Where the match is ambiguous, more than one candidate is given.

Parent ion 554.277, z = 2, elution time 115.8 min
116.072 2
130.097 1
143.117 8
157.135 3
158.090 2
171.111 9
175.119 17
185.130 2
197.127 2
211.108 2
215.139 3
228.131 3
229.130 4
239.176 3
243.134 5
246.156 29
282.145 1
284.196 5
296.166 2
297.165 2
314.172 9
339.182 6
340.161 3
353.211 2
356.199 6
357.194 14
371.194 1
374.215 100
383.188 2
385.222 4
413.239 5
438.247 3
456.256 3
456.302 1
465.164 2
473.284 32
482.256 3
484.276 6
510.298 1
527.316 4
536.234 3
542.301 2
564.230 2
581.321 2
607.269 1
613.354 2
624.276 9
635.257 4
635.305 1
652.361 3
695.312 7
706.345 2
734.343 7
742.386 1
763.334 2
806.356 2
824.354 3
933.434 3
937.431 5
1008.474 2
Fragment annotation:
mz,ion
175.119,y1
246.156,y2
374.215,y3
473.284,y4
624.276,y5
695.312,y6
824.354,y7
937.431,y8
1008.474,y9
171.111,b2
284.196,b3
413.239,b4
484.276,b5
734.343,b7
933.434,b9
158.090,y1-NH3
229.130,y2-NH3
456.256,y4-NH3
143.117,a2
706.345,a7
157.135,int AL-CO
185.130,int AL
215.139,int LE-CO
243.134,int LE
314.172,int ALE
465.164,int LEAC(+47.98)
Candidate: VALEAC(+47.98)VQAR (90%)
PTMs: trioxidation on C6 | Molecular formula: C44H78N14O17S | Calculated mass: 1106.5390 Da | Explained intensity: 75% | Cleavages seen: 9 of 9 | Neutral mass: 1106.539 Da | Stretches of unproven order: none

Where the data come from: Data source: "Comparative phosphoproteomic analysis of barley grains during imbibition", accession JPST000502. Digestion of the proteins employed trypsin. Instrument used: TripleTOF 5600.